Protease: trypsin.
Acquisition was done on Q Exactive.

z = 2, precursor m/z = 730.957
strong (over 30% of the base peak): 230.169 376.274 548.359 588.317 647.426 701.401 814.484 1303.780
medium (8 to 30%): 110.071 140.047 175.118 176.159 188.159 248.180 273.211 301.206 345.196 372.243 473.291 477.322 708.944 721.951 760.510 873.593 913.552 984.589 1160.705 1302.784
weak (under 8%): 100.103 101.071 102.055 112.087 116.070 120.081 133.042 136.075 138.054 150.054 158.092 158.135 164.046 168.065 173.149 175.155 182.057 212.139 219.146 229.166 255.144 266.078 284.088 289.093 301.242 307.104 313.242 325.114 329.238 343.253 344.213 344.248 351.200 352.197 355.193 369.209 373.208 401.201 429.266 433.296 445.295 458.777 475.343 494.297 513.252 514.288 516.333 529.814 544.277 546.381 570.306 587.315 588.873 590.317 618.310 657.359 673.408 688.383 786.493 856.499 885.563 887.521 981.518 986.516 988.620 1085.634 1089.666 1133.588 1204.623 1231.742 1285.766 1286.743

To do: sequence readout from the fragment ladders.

The uncharged mass of the precursor at m/z 730.957 (2+) is 1459.899 Da.

The y-ion series, read from the C-terminus, with a start of 19.018 (water plus a proton):
y1 376.274: +357.256 = K(+229.16)
y2 477.322: +101.048 = T
y3 548.359: +71.037 = A
y4 647.426: +99.067 = V
y5 760.510: +113.084 = L/I
y6 873.593: +113.083 = L/I
y7 988.620: +115.027 = D
y8 1089.666: +101.046 = T
y9 1160.705: +71.039 = A
Beyond the last y ion, up to the whole peptide (MH+): 300.20 = A with the terminal +229.16

Here is the b series, read from the N-terminus and starting from a proton (1.007):
b1 301.206: +300.199 = A with the terminal +229.16
b2 372.243: +71.037 = A
b3 473.291: +101.048 = T
b4 588.317: +115.026 = D
b5 701.401: +113.084 = L/I
b6 814.484: +113.083 = L/I
b7 913.552: +99.068 = V
b8 984.589: +71.037 = A
b9 1085.634: +101.045 = T
Mass difference, last b ion to MH+ minus H2O: 357.26 = K(+229.16)

We match the spectrum to (tmt)-AATDIIVATK(tmt), calculated mass 1459.902 Da. These steps cannot tell L from I.

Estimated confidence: very strong, 99%
Peak labels: 376.274: y1; 477.322: y2; 548.359: y3; 647.426: y4; 760.510: y5; 873.593: y6; 988.620: y7; 1089.666: y8; 1160.705: y9; 301.206: b1; 372.243: b2; 473.291: b3; 588.317: b4; 701.401: b5; 814.484: b6; 913.552: b7; 984.589: b8; 1085.634: b9; 570.306: b4-H2O; 273.211: a1; 344.248: a2; 445.295: a3; 673.408: a5; 786.493: a6; 885.563: a7; 721.951: prec-H2O^2; 401.201: int. ATDI; 230.169: whole tag